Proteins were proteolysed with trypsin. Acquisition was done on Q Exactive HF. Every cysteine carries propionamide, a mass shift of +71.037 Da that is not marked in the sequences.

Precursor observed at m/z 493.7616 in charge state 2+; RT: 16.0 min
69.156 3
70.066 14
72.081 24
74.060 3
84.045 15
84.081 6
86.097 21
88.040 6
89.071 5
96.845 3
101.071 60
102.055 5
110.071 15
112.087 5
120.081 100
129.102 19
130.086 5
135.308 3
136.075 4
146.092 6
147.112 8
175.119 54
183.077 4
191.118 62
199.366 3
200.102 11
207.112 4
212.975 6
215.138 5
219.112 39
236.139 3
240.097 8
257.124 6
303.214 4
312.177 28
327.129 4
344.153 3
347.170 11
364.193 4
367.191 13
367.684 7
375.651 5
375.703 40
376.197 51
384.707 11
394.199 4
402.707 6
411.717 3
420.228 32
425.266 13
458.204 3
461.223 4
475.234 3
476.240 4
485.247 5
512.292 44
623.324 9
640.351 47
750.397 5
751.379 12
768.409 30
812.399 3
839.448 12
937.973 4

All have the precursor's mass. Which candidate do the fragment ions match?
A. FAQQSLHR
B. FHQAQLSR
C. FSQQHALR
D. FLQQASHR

A, peptide FAQQSLHR. Matching b and y ions: 13 for A, 4 for B, 4 for C and 5 for D.

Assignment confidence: 0.99
Fragment assignments:
84.045 → Q-NH3 immonium
86.097 → L/I immonium
101.071 → Q immonium
110.071 → H immonium
112.087 → R-NH3 immonium
120.081 → F immonium
175.119 → y1
191.118 → a2
200.102 → internal AQ
219.112 → b2
257.124 → internal QQ
312.177 → y2
344.153 → internal QQS
347.170 → b3
375.703 → y6-H2O^2
376.197 → y6-NH3^2
384.707 → y6^2
411.717 → y7-NH3^2
420.228 → y7^2
425.266 → y3
458.204 → b4-NH3
475.234 → b4
485.247 → prec-NH3^2
512.292 → y4
623.324 → y5-NH3
640.351 → y5
750.397 → y6-H2O
751.379 → y6-NH3
768.409 → y6
812.399 → b7
839.448 → y7